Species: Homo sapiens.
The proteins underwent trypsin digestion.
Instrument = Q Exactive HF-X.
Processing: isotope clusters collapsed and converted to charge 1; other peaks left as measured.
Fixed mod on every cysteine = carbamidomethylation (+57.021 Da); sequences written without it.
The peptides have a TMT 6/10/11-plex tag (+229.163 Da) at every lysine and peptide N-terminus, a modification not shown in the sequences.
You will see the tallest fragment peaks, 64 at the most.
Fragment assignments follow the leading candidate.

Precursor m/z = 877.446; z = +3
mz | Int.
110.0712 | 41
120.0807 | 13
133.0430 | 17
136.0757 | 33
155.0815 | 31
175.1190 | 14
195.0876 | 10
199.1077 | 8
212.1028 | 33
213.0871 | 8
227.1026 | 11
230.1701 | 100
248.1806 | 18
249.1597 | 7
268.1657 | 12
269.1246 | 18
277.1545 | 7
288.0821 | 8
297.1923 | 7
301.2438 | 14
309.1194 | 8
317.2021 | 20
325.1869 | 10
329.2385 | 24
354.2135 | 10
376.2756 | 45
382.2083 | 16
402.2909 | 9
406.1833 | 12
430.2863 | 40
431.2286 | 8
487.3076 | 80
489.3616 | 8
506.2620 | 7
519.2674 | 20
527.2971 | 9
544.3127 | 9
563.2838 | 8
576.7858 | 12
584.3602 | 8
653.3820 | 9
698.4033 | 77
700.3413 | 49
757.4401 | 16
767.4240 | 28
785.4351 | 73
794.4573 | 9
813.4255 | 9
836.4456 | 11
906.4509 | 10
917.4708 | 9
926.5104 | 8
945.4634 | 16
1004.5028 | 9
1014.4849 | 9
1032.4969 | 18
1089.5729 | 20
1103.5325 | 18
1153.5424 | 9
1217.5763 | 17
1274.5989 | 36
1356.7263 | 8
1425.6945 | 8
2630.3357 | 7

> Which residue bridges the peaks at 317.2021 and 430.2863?
The gap equals 113.0842 and corresponds to leucine or isoleucine (L/I), which has a residue mass of 113.0841.

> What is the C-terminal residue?
Tyrosine, symbol Y.

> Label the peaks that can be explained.
506.26 is y4+, 563.28 is y5+, 700.34 is y6+, 813.43 is y7+, 926.51 is y8+, 1089.57 is y9+, 1356.73 is y12+, 317.20 is b1+, 430.29 is b2+, 487.31 is b3+, 584.36 is b4+, 698.40 is b5+, 785.44 is b6+, 945.46 is b7+, 1032.50 is b8+, 1103.53 is b9+, 1217.58 is b10+, 1274.60 is b11+, 277.15 is y2-H2O+, 767.42 is b6-H2O+, 1014.48 is b8-H2O+, 402.29 is a2+, 757.44 is a6+, 917.47 is a7+, 1004.50 is a8+, 2630.34 is prec+, 155.08 is internal GP, 195.09 is internal HG, 212.10 is internal PN, 268.17 is internal LGP, 269.12 is internal GPN, 325.19 is internal PNL, 382.21 is internal LGPN, 406.18 is internal HGPN, 431.23 is internal PGLY, 527.30 is internal YLIH, 544.31 is internal PGLYL, 110.07 is Imm-H, 133.04 is Imm-C(cam), 136.08 is Imm-Y, 230.17 is intact tag

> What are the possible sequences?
{"SLGPNSCSANGPGLYLIHGPNLY": 0.99}

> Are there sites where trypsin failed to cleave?
Missed cleavages: none.

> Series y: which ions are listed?
y4, y5, y6, y7, y8, y9 and y12.

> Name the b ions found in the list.
b1, b2, b3, b4, b5, b6, b7, b8, b9, b10 and b11.

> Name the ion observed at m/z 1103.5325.
m/z 1103.5325 is due to b9+, that is, the first 9 residues (SLGPNSCSA), charge 1+.